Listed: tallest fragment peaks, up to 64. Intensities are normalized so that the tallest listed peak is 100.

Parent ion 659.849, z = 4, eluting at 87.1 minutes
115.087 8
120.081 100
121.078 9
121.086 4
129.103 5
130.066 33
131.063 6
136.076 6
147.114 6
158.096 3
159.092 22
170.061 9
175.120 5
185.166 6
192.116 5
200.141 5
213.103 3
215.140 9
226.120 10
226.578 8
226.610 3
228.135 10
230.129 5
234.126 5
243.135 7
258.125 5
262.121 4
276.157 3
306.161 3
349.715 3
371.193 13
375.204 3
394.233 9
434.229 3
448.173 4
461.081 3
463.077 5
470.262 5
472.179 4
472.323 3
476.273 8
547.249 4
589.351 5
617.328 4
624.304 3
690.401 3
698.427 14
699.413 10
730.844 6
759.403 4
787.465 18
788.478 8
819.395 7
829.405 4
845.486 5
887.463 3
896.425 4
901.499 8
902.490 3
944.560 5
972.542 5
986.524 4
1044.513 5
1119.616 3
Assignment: LEQVFSDPQVLNFFANPTITVEK 99%
Modified residues: none
Monoisotopic mass: 2635.3534 Da
Explained intensity: 60%
Bond coverage: 15 of 22
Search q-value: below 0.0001
Neutral mass: 2635.367 Da
Order not fixed by the main ion series: L1-E2, S6-D7, P8-Q9, V10-F13, T20-V21
Peak assignments:
115.087 8 unassigned
120.081 100 immonium F
121.078 9 unassigned
121.086 4 immonium F isotope
129.103 5 y1-18
130.066 33 y2-17^2+
131.063 6 unassigned
136.076 6 unassigned
147.114 6 y1
158.096 3 unassigned
159.092 22 unassigned
170.061 9 unassigned
175.120 5 unassigned
185.166 6 unassigned
192.116 5 unassigned
200.141 5 QV-28 internal
213.103 3 unassigned
215.140 9 a2
226.120 10 PQ internal
226.578 8 unassigned
226.610 3 unassigned
228.135 10 QV internal
230.129 5 y4-17^2+
234.126 5 NF-28 internal
243.135 7 b2
258.125 5 unassigned
262.121 4 NF internal
276.157 3 y2
306.161 3 unassigned
349.715 3 unassigned
371.193 13 b3
375.204 3 QVF internal
394.233 9 y7^2+
434.229 3 unassigned
448.173 4 unassigned
461.081 3 unassigned
463.077 5 unassigned
470.262 5 b4
472.179 4 unassigned
472.323 3 unassigned
476.273 8 y4
547.249 4 unassigned
589.351 5 y5
617.328 4 b5
624.304 3 unassigned
690.401 3 y6
698.427 14 unassigned
699.413 10 unassigned
730.844 6 unassigned
759.403 4 unassigned
787.465 18 y7
788.478 8 unassigned
819.395 7 b7
829.405 4 unassigned
845.486 5 unassigned
887.463 3 unassigned
896.425 4 unassigned
901.499 8 y8
902.490 3 unassigned
944.560 5 unassigned
972.542 5 y9
986.524 4 unassigned
1044.513 5 b9
1119.616 3 y10

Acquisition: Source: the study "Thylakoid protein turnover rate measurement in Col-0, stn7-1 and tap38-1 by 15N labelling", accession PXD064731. Sample from Arabidopsis thaliana. Sample details: strain: Col-0; genotype: wild type; treatment: 15N metabolic labelling. Peptides were generated by digestion with trypsin. Tandem mass spectra were obtained on Orbitrap Exploris 240 by means of HCD fragmentation.